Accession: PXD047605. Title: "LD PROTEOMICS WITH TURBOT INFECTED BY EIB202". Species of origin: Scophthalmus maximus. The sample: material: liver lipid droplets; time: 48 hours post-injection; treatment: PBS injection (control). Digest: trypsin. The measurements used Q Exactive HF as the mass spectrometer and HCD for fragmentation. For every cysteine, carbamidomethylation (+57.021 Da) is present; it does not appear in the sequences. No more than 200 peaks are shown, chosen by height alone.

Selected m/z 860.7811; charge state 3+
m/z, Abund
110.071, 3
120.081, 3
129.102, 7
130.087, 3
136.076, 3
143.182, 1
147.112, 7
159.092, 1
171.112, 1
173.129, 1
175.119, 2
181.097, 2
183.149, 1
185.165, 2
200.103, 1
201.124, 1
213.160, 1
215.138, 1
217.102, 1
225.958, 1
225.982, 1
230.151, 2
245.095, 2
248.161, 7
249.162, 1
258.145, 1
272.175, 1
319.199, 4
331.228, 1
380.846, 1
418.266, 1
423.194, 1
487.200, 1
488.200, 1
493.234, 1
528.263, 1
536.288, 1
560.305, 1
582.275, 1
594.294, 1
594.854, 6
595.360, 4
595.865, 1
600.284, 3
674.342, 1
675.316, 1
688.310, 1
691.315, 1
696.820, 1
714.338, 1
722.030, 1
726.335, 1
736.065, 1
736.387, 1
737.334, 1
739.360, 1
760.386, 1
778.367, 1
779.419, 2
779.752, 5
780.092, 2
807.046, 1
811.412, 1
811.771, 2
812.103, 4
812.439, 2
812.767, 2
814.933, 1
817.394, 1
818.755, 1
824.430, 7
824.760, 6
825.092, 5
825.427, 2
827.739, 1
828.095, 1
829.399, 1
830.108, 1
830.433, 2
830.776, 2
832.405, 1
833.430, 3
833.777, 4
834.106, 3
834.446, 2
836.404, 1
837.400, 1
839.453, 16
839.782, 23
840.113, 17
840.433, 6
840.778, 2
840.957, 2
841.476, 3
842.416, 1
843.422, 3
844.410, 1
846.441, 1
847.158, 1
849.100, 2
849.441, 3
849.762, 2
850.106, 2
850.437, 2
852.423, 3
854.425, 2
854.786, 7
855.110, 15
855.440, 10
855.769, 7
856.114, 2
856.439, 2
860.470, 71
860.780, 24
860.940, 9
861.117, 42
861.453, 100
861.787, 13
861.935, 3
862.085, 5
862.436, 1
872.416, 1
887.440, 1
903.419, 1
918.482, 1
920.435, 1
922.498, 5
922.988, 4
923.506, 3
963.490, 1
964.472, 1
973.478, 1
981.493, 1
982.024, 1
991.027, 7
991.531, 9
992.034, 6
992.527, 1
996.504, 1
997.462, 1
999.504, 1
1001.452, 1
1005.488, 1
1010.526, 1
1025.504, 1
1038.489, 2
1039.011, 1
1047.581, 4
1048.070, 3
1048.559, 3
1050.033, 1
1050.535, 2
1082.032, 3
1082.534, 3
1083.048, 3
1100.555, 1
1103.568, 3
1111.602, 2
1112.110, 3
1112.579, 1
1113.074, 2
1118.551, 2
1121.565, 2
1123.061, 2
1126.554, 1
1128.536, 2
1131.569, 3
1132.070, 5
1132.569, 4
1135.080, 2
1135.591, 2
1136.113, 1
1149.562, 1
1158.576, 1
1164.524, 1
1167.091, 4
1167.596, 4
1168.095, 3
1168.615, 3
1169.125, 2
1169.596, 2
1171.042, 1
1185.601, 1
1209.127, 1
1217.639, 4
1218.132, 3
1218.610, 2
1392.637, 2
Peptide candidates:
1. M[Oxidation]PNQLHYTYLDTFGRPVLVATK (0.99)
Mods: oxidation on M1
Calculated mass: 2579.3206 Da
Precursor error: +0.3 ppm
Share of listed intensity explained: 62%
Peak labels: 861.453 (precursor^3 iso2), 861.117 (precursor^3 iso1), 860.780 (precursor^3), 839.782 (precursor-64^3 iso1), 840.113 (precursor-64^3 iso2), 839.453 (precursor-64^3), 855.110 (precursor-17^3), 861.787 (precursor^3 iso3), 855.440 (precursor-17^3 iso1), 991.531 (y17^2 iso1), 147.112 (y1), 248.161 (y2), 991.027 (y17^2), 129.102 (y1-18), 854.786 (precursor-18^3), 855.769 (precursor-17^3 iso2), 992.034 (y17^2 iso2), 594.854 (y11^2), 922.498 (y16^2), 1132.070 (b19^2 iso1), 779.752 (y20^3 iso1), 595.360 (y11^2 iso1), 1167.596 (b20^2 iso1), 812.103 (y21^3 iso1), 1047.581 (y18^2), 1217.639 (b21^2), 319.199 (y3), 1167.091 (b20^2), 1132.569 (b19^2 iso2), 1131.569 (b19^2), 130.087 (y1-17), 1112.110 (y19^2 iso1), 1082.032 (b18^2), 136.076 (imm Y), 110.071 (imm H), 120.081 (imm F), 1168.615 (y20^2), 1168.095 (b20^2 iso2), 1082.534 (b18^2 iso1), 600.284 (b5), 1218.132 (b21^2 iso1), 780.092 (y20^3 iso2), 779.419 (y20^3), 1169.125 (y20^2 iso1), 1111.602 (y19^2), 812.439 (y21^3 iso2), 185.165 (int. VL-28), 245.095 (b2), 1123.061 (b19-17^2), 230.151 (y2-18), 1392.637 (b11), 811.771 (y21^3), 812.767 (y21^3 iso3), 840.957 (y15^2), 181.097 (b2-64), 982.024 (y17-18^2), 737.334 (b6), 1158.576 (b20-17^2), 992.527 (y17^2 iso3), 836.404 (b7-64), 1164.524 (b9), 595.865 (y11^2 iso2), 418.266 (y4), 688.310 (b11-17^2), 837.400 (b7-64 iso1), 201.124 (y4-17^2), 582.275 (b5-18), 1025.504 (b17^2), 171.112 (int. VA), 249.162 (y2 iso1), 1001.452 (b8), 696.820 (b11^2), 217.102 (a2), 213.160 (int. VL), 487.200 (b4)